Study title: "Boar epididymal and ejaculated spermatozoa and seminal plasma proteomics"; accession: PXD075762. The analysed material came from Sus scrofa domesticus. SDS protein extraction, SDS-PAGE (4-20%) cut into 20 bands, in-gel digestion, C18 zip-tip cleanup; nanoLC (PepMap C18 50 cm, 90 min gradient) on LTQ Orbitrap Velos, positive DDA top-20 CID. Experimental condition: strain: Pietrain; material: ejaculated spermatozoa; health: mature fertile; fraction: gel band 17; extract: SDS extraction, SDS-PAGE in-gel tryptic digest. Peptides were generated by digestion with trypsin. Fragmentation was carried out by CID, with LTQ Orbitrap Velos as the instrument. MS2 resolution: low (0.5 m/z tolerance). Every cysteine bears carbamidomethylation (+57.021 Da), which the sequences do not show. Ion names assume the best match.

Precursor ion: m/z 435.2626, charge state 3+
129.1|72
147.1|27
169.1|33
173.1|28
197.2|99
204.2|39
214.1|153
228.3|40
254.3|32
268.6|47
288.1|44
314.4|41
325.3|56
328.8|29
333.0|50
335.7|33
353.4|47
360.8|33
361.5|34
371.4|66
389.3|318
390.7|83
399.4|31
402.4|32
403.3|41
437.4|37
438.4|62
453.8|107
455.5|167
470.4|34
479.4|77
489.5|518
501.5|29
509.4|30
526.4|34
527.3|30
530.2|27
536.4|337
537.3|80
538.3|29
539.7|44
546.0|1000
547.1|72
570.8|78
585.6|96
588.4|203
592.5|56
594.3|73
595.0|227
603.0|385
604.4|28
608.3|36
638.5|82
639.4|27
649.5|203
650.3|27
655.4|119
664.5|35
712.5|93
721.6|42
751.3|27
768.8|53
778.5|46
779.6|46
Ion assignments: no ion series assigned
Assignment: no confident match
Measured neutral mass: 1302.766 Da